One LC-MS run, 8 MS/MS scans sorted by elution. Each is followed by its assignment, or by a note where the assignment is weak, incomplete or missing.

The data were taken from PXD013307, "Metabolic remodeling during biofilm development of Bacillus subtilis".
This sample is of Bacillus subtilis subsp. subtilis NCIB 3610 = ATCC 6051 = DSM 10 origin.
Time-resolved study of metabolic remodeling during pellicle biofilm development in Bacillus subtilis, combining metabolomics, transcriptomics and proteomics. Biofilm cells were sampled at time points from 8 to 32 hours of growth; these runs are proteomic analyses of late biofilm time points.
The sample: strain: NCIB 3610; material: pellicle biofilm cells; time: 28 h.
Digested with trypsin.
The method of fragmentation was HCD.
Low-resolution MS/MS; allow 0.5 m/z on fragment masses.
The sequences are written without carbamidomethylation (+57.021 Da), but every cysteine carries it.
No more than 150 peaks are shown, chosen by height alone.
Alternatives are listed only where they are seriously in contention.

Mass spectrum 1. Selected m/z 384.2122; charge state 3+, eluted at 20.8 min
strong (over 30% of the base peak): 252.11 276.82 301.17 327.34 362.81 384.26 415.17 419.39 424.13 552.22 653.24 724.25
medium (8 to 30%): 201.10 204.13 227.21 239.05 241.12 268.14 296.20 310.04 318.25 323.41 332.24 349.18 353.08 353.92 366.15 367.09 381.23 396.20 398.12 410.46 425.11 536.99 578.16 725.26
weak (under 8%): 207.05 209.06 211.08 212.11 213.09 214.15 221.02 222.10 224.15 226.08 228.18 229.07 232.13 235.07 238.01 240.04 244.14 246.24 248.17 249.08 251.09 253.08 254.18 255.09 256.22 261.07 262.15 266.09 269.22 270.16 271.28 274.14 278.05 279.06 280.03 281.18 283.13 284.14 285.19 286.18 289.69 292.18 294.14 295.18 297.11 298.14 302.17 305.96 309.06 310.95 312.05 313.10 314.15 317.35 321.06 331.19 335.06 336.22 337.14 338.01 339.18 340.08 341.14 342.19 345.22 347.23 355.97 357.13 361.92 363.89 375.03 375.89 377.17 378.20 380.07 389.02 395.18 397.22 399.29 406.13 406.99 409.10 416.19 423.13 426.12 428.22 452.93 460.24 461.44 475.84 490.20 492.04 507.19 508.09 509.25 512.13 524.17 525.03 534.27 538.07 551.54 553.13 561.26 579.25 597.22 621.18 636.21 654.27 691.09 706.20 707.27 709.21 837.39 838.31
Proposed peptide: EAIIATHNPGK 0.99
Formula: C50H83N15O16; Share of listed intensity explained: 39%; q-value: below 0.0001; Protein's organism: Bacillus subtilis; Measured neutral mass: 1149.615 Da
Interpreted peaks: 204.13 y2, 301.17 y3, 415.17 y4, 552.22 y5, 276.82 y5++, 653.24 y6, 327.34 y6++, 724.25 y7, 362.81 y7++, 837.39 y8, 419.39 y8++, 201.10 b2, 398.12 y4-NH3, 318.25 y6-H2O++, 416.19 y4 13C, 553.13 y5 13C, 654.27 y6 13C, 725.26 y7 13C

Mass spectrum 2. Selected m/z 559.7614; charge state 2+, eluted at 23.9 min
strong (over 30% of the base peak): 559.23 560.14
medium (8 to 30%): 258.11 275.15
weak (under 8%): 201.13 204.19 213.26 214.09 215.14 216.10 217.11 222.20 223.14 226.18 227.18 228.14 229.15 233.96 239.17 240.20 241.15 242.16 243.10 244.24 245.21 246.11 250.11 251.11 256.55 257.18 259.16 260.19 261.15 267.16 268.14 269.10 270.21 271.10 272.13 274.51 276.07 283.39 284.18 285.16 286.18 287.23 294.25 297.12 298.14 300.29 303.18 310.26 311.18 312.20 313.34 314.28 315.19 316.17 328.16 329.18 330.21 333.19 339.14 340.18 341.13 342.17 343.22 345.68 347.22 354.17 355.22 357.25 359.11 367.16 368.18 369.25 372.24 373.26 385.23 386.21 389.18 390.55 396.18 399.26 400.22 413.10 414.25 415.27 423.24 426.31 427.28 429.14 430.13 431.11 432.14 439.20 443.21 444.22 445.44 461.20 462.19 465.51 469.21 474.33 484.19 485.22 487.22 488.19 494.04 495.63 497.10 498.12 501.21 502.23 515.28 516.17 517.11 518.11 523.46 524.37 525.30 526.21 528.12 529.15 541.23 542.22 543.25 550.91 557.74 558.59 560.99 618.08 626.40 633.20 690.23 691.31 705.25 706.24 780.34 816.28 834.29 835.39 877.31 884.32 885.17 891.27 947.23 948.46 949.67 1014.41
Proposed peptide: NGLESMPEGGK 0.98
Formula: C45H75N13O18S; Share of listed intensity explained: 6%; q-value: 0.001; Protein's organism: Bacillus subtilis; Measured neutral mass: 1117.508 Da
Interpreted peaks: 204.19 y2, 261.15 y3, 487.22 y5, 705.25 y7, 834.29 y8, 414.25 b4, 501.21 b5, 372.24 y4-H2O, 267.16 b3-H2O, 268.14 b3-NH3, 396.18 b4-H2O, 257.18 a3, 373.26 y4-H2O 13C, 415.27 b4 13C, 488.19 y5 13C, 706.24 y7 13C, 835.39 y8 13C

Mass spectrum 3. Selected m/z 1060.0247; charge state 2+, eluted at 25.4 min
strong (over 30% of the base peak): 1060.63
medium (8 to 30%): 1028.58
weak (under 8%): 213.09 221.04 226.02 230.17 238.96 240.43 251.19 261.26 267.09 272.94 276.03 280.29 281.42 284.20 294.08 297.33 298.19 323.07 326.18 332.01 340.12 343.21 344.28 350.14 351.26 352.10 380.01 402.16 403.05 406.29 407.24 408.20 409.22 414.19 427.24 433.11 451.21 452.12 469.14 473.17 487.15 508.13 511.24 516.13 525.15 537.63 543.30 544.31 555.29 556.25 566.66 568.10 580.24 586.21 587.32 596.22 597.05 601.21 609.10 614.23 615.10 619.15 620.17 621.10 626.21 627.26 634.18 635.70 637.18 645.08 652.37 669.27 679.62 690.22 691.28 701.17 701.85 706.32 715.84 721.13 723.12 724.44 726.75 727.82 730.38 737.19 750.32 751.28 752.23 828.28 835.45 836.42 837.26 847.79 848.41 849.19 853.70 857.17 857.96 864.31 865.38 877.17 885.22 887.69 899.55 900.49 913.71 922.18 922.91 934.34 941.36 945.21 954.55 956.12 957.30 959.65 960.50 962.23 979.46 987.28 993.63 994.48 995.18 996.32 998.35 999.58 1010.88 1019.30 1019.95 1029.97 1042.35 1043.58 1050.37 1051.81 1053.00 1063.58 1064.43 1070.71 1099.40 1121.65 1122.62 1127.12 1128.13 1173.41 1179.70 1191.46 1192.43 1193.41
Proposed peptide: VIHTYHIEGAGGGHAPDIM[Oxidation]K 0.99
Formula: C93H143N27O28S; Share of listed intensity explained: 20%; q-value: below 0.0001; Protein's organism: Bacillus subtilis; Measured neutral mass: 2118.035 Da
Interpreted peaks: 294.08 y2, 407.24 y3, 619.15 y5, 690.22 y6, 941.36 y9, 998.35 y10, 213.09 b2, 350.14 b3, 451.21 b4, 614.23 b5, 751.28 b6, 864.31 b7, 993.63 b8, 1050.37 b9, 1121.65 b10, 601.21 y5-H2O, 433.11 b4-H2O, 596.22 b5-H2O, 836.42 a7, 351.26 b3 13C, 452.12 b4 13C, 752.23 b6 13C, 865.38 b7 13C, 994.48 b8 13C, 1122.62 b10 13C

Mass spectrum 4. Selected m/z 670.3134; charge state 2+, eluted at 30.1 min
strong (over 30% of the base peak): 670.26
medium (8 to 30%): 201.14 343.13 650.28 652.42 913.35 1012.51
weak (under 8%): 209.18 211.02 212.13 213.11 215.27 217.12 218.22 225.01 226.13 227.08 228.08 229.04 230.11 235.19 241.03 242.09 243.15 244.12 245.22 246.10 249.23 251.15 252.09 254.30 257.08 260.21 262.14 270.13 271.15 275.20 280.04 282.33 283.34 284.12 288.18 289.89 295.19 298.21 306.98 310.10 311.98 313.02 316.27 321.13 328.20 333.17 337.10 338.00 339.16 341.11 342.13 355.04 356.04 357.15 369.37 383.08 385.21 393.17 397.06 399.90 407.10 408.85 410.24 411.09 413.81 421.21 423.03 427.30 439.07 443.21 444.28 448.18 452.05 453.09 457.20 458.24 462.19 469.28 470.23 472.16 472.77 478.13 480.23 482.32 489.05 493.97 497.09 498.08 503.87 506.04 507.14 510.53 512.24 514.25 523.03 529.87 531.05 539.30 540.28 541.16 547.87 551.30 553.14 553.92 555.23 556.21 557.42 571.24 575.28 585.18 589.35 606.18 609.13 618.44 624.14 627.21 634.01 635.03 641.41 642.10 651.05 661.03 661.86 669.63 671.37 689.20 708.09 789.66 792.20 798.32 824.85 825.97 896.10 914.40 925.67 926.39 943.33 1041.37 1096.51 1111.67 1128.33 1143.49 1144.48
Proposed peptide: IVDTCAAEFDAK 0.80
Measured neutral mass: 1338.612 Da
Interpreted peaks: 333.17 y3, 480.23 y4, 609.13 y5, 1012.51 y9, 328.20 b3, 589.35 b5, 310.10 b3-H2O, 571.24 b5-H2O, 661.03 p-H2O++

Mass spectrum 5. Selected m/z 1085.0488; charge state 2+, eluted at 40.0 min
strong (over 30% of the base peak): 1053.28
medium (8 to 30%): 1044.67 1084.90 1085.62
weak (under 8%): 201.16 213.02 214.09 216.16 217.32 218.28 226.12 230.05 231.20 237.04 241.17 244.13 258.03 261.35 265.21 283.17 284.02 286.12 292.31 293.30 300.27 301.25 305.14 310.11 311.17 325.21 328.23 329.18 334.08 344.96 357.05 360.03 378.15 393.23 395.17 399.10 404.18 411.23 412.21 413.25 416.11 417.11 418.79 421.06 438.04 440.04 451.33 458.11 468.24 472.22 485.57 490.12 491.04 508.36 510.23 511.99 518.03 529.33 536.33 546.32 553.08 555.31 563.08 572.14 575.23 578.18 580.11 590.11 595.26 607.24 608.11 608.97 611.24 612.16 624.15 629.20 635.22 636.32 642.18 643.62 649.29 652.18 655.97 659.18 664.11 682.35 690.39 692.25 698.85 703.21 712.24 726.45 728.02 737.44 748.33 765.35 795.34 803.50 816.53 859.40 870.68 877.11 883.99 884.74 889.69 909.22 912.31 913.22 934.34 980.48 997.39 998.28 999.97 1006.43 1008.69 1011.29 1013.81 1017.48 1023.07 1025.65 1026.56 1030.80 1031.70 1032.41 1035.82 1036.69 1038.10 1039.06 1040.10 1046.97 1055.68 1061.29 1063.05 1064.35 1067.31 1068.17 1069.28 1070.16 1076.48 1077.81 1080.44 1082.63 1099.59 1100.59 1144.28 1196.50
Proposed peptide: RGNPQVIFIGNNISSSYM[Oxidation]R 0.60
Measured neutral mass: 2168.083 Da
Interpreted peaks: none made

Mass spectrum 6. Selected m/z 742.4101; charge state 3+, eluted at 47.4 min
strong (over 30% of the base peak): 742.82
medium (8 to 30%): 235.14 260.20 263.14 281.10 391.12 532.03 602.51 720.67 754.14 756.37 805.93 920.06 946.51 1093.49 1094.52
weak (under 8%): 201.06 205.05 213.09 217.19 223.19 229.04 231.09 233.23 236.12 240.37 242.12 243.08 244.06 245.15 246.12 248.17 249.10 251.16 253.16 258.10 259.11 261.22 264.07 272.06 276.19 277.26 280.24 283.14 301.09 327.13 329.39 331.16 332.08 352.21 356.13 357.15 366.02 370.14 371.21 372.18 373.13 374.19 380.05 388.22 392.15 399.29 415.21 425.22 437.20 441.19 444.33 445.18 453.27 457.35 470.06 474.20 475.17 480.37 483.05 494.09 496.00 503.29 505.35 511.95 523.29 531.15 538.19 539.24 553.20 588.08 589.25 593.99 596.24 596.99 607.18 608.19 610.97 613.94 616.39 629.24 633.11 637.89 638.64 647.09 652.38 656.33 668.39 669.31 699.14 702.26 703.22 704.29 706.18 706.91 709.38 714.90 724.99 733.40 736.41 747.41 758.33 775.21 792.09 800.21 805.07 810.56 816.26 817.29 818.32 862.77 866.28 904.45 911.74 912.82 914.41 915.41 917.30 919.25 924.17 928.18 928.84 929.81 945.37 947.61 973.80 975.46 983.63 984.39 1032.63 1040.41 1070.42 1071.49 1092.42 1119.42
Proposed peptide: RKRPFVYDETFAVLDQLK 0.99
Formula: C103H161N27O28; Share of listed intensity explained: 15%; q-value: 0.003; Protein's organism: Bacillus subtilis; Measured neutral mass: 2224.208 Da
Interpreted peaks: 260.20 y2, 388.22 y3, 503.29 y4, 616.39 y5, 441.19 b3, 538.19 b4, 532.03 b8++, 647.09 b10++, 720.67 b11++, 756.37 b12++, 805.93 b13++, 983.63 b16++

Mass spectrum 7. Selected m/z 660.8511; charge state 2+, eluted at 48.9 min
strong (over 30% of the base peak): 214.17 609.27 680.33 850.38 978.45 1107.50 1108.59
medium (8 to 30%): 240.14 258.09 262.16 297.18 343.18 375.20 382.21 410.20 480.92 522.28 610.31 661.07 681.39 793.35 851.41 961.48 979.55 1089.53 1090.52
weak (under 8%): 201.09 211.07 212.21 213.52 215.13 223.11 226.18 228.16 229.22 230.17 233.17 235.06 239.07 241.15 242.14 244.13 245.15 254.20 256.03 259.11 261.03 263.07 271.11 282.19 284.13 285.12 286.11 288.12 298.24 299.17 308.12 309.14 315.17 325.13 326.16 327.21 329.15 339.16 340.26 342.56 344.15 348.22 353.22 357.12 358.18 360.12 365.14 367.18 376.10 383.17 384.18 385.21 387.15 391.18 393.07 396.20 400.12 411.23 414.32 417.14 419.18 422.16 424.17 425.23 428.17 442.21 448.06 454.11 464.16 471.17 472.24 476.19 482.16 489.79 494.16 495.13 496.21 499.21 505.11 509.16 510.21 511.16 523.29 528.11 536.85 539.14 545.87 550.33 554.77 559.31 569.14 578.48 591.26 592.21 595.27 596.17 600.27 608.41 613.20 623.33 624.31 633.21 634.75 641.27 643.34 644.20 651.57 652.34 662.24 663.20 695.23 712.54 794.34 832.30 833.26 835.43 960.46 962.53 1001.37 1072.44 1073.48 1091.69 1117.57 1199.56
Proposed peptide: NVEQGLASFLSR 0.99
Formula: C57H93N17O19; Share of listed intensity explained: 70%; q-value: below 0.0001; Protein's organism: Bacillus subtilis; Measured neutral mass: 1319.688 Da
Interpreted peaks: 262.16 y2, 375.20 y3, 522.28 y4, 609.27 y5, 680.33 y6, 793.35 y7, 850.38 y8, 978.45 y9, 1107.50 y10, 214.17 b2, 343.18 b3, 471.17 b4, 528.11 b5, 641.27 b6, 245.15 y2-NH3, 358.18 y3-NH3, 591.26 y5-H2O, 960.46 y9-H2O, 961.48 y9-NH3, 480.92 y9-H2O++, 1089.53 y10-H2O, 325.13 b3-H2O, 326.16 b3-NH3, 454.11 b4-NH3, 510.21 b5-H2O, 511.16 b5-NH3, 315.17 a3, 376.10 y3 13C, 523.29 y4 13C, 610.31 y5 13C, 681.39 y6 13C, 794.34 y7 13C, 851.41 y8 13C, 962.53 y9-NH3 13C, 979.55 y9 13C, 1108.59 y10 13C

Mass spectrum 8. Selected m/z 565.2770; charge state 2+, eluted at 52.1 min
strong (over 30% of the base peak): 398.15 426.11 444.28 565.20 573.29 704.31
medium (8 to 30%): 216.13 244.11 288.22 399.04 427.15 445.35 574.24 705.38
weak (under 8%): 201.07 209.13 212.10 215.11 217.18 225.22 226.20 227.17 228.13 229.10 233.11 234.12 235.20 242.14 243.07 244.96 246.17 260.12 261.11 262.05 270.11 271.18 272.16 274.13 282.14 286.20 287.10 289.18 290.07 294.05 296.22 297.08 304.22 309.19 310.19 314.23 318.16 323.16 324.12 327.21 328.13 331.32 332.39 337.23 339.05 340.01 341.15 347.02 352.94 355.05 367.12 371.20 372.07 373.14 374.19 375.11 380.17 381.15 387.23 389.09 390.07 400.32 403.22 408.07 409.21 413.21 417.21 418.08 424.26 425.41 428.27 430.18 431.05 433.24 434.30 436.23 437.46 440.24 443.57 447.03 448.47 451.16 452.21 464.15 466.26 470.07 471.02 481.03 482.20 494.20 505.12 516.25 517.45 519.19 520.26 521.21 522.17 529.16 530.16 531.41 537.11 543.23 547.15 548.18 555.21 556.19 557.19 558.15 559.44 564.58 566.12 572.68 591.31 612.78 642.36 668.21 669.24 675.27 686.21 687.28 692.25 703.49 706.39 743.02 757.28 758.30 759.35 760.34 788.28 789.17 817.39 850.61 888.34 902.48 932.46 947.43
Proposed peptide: [Gln->pyro-Glu]-QAGWMEGVIR 0.99
Formula: C50H76N14O14S; Share of listed intensity explained: 49%; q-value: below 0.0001; Protein's organism: Bacillus subtilis; Measured neutral mass: 1128.539 Da
Interpreted peaks: 288.22 y2, 387.23 y3, 444.28 y4, 573.29 y5, 704.31 y6, 426.11 b4, 557.19 b5, 686.21 b6, 271.18 y2-NH3, 555.21 y5-H2O, 408.07 b4-H2O, 398.15 a4, 427.15 b4 13C, 445.35 y4 13C, 558.15 b5 13C, 574.24 y5 13C, 705.38 y6 13C